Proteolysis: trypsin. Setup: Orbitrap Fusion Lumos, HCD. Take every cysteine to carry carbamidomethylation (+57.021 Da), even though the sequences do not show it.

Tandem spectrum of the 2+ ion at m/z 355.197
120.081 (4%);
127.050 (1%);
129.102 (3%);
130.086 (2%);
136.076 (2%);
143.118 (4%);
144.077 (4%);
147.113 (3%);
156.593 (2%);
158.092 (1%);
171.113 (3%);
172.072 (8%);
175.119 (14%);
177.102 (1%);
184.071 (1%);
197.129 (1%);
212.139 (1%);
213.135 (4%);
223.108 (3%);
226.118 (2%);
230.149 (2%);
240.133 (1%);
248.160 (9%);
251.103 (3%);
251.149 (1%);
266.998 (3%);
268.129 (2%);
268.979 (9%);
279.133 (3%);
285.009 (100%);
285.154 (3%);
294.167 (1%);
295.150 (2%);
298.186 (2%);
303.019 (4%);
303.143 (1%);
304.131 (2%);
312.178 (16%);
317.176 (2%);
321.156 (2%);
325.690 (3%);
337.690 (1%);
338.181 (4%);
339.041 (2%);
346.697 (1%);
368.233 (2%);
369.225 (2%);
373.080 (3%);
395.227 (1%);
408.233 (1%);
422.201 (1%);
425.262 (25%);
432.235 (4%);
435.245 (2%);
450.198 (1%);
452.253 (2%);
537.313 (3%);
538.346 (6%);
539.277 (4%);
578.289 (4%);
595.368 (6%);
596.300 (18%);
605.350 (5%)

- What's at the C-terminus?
  K = lysine.

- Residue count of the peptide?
  It contains 7 residues.

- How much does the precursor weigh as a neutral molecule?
  708.379 Da, the result of (m/z minus 1.00728) times 2.

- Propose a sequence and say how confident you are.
  LGSGFTK
Match probability: 99%
Next best: none found

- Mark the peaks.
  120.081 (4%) imm F;
127.050 (1%) unknown;
129.102 (3%) y1-H2O;
130.086 (2%) y1-NH3;
136.076 (2%) unknown;
143.118 (4%) a2;
144.077 (4%) unknown;
147.113 (3%) y1;
156.593 (2%) unknown;
158.092 (1%) unknown;
171.113 (3%) b2;
172.072 (8%) unknown;
175.119 (14%) unknown;
177.102 (1%) unknown;
184.071 (1%) unknown;
197.129 (1%) unknown;
212.139 (1%) unknown;
213.135 (4%) unknown;
223.108 (3%) unknown;
226.118 (2%) unknown;
230.149 (2%) a3;
240.133 (1%) b3-H2O;
248.160 (9%) y2;
251.103 (3%) unknown;
251.149 (1%) unknown;
266.998 (3%) unknown;
268.129 (2%) unknown;
268.979 (9%) unknown;
279.133 (3%) unknown;
285.009 (100%) unknown;
285.154 (3%) unknown;
294.167 (1%) unknown;
295.150 (2%) unknown;
298.186 (2%) unknown;
303.019 (4%) unknown;
303.143 (1%) unknown;
304.131 (2%) unknown;
312.178 (16%) unknown;
317.176 (2%) unknown;
321.156 (2%) unknown;
325.690 (3%) unknown;
337.690 (1%) unknown;
338.181 (4%) unknown;
339.041 (2%) unknown;
346.697 (1%) unknown;
368.233 (2%) unknown;
369.225 (2%) unknown;
373.080 (3%) unknown;
395.227 (1%) y3;
408.233 (1%) unknown;
422.201 (1%) unknown;
425.262 (25%) unknown;
432.235 (4%) unknown;
435.245 (2%) unknown;
450.198 (1%) unknown;
452.253 (2%) y4;
537.313 (3%) unknown;
538.346 (6%) unknown;
539.277 (4%) y5;
578.289 (4%) y6-H2O;
595.368 (6%) unknown;
596.300 (18%) y6;
605.350 (5%) unknown

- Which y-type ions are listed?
  y1, y2, y3, y4, y5 and y6.

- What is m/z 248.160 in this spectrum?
  Peak m/z 248.160 -> y2: the last 2 residues (TK), charge 1+.